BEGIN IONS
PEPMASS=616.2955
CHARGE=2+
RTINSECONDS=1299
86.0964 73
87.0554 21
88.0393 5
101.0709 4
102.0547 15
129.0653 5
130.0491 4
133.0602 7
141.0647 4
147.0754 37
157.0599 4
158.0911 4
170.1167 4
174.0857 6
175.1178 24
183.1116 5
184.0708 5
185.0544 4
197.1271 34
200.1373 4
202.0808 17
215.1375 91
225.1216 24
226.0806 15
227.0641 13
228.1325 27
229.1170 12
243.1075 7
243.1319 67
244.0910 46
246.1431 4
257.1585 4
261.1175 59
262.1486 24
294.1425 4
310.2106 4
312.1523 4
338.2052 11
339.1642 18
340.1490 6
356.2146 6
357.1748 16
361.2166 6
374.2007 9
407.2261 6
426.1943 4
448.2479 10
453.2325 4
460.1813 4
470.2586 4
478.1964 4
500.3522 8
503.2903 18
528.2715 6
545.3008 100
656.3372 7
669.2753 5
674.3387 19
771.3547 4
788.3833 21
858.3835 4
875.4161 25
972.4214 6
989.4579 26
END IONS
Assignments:
mz,ion
175.1178,y1
262.1486,y2
361.2166,y3
448.2479,y4
545.3008,y5
674.3387,y6
788.3833,y7
875.4161,y8
989.4579,y9
243.1319,b2
357.1748,b3
158.0911,y1-17
528.2715,y5-17
656.3372,y6-18
771.3547,y7-17
858.3835,y8-17
972.4214,y9-17
225.1216,b2-18
339.1642,b3-18
340.1490,b3-17
426.1943,b4-18
669.2753,b6-18
102.0547,a1
215.1375,a2
174.0857,internal NS-28
184.0708,internal NS-18
200.1373,internal LN-28
202.0808,internal NS
226.0806,internal NE-18
228.1325,internal LN
244.0910,internal NE
86.0964,immonium L/I
87.0554,immonium N
First choice: ELNSNEPSVSR
P(correct): 99%
Calculated monoisotopic mass: 1230.5840 Da
Precursor mass error: -6.2 ppm
Explained intensity: 71%
Bonds covered: 9 of 10
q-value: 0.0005
Organism: Nitrospira moscoviensis
Observed mass: 1230.576 Da
Residues the ladder does not order: E1-L2

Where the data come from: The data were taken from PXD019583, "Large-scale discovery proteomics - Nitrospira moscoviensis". Taxon: Nitrospira moscoviensis. Experimental condition: run type: fraction series; strain: M-1; genome: NZ_CP011801.1; material: cells; medium: NOB mineral salts medium with nitrite; setting: membrane bioreactor, steady state; extract: soluble protein fraction, high pH reversed-phase fractionated; fraction: high pH fraction 1. Digestion enzyme: trypsin. Data acquired on Q Exactive.